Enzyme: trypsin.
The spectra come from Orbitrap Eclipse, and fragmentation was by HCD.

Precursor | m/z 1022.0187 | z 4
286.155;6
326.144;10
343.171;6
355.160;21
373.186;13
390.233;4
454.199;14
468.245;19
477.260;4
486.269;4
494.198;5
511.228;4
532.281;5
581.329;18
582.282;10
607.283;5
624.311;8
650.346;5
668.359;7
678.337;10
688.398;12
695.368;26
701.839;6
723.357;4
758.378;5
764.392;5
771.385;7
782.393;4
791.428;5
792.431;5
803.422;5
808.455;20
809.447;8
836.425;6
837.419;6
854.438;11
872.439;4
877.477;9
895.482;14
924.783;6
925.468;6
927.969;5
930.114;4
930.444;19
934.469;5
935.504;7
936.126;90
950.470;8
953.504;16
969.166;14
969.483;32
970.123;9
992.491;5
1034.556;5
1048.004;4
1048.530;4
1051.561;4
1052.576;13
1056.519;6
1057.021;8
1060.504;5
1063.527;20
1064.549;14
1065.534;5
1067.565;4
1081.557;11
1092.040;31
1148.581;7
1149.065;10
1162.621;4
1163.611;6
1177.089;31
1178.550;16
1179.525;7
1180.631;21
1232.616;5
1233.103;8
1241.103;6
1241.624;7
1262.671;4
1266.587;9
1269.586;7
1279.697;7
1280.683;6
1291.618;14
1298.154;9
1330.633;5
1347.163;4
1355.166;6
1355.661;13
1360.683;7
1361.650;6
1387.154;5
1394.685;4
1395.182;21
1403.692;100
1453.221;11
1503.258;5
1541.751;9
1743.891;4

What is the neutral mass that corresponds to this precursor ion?
4084.046 Da; that is (m/z − 1.00728) times 4.

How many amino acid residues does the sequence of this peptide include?
It has 36 residues.

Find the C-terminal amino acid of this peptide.
It is lysine (K).

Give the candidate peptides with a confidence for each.
LNPQELLSWVVPNNQGIAQEEALHLIDEMDLNADKK
Certainty: 99%

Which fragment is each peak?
[(390.233, "y3"), (688.398, "y6"), (803.422, "y7"), (934.469, "y8"), (1063.527, "y9"), (1178.550, "y10"), (1291.618, "y11"), (1541.751, "y13"), (771.385, "y13++"), (927.969, "y16++"), (992.491, "y17++"), (1056.519, "y18++"), (1092.040, "y19++"), (1148.581, "y20++"), (1177.089, "y21++"), (1241.103, "y22++"), (1298.154, "y23++"), (1355.166, "y24++"), (1403.692, "y25++"), (936.126, "y25+++"), (1453.221, "y26++"), (969.166, "y26+++"), (582.282, "b5"), (695.368, "b6"), (808.455, "b7"), (895.482, "b8"), (1081.557, "b9"), (1180.631, "b10"), (1279.697, "b11"), (854.438, "y15-H2O++"), (1048.004, "y18-NH3++"), (1232.616, "y22-NH3++"), (1394.685, "y25-H2O++"), (1395.182, "y25-NH3++"), (1743.891, "y31-NH3++"), (678.337, "b6-NH3"), (791.428, "b7-NH3"), (877.477, "b8-H2O"), (1064.549, "b9-NH3"), (1162.621, "b10-H2O"), (1163.611, "b10-NH3"), (1262.671, "b11-NH3"), (1503.258, "b27-NH3++"), (286.155, "WV internal"), (326.144, "PNN internal"), (355.160, "PQE internal"), (373.186, "SWV internal"), (468.245, "PQEL internal"), (486.269, "LSWV internal"), (511.228, "PNNQG internal"), (581.329, "PQELL internal"), (624.311, "PNNQGI internal"), (668.359, "PQELLS internal"), (1057.021, "y18++ iso1"), (1355.661, "y24++ iso1")]